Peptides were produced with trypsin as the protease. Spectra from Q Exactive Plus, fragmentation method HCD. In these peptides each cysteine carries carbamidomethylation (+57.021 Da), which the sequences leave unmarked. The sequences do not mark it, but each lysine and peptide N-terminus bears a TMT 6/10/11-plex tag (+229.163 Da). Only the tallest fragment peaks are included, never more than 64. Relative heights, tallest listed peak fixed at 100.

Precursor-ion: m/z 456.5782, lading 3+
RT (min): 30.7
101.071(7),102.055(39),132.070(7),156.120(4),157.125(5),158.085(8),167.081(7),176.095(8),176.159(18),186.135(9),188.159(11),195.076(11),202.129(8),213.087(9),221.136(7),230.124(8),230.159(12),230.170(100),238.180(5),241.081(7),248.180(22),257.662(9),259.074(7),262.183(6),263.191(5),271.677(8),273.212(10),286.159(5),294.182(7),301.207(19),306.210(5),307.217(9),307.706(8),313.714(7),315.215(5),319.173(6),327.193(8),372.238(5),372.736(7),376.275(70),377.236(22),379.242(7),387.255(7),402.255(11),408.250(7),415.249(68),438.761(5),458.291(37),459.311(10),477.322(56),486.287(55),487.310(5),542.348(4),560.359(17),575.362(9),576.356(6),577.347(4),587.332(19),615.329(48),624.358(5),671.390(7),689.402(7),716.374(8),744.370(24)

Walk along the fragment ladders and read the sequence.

Precursor m/z 456.5782, charge 3+, neutral mass 1366.713 Da.

y ions: C-terminus first, starting mass water plus a proton (19.018):
y1 376.275: +357.257 = K(+229.16)
y2 477.322: +101.047 = T
y3 624.358: +147.036 = M(+15.99)
Delta (MH+ - last y): 743.36 = an unassigned stretch

b series | from N-terminus | start H+ (1.007):
b1 301.207: +300.200 = A with the terminal +229.16
b2 415.249: +114.042 = N
b3 486.287: +71.038 = A
b4 615.329: +129.042 = E
b5 744.370: +129.041 = E
Subtract the last b ion from the whole peptide (MH+, less water): 605.34 = an unassigned stretch

ANAEEM[Oxidation]TK matches; calculated mass 1366.717 Da.

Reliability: 99%
Ions assigned: cleaved tag 230.17 | y_1 376.28 | b_2 415.25 | y_2 477.32 | b_3 486.29 | b_4 615.33 | imm E 102.06 | a_3 458.29 | b_5 744.37 | b_1 301.21 | a_4 587.33 | y_3-CH4SO 560.36 | y_2-H2O++ 230.16 | y_2-H2O 459.31 | a_1 273.21 | a_5 716.37 | y_4-CH4SO 689.40 | a_2 387.26 | y_3 624.36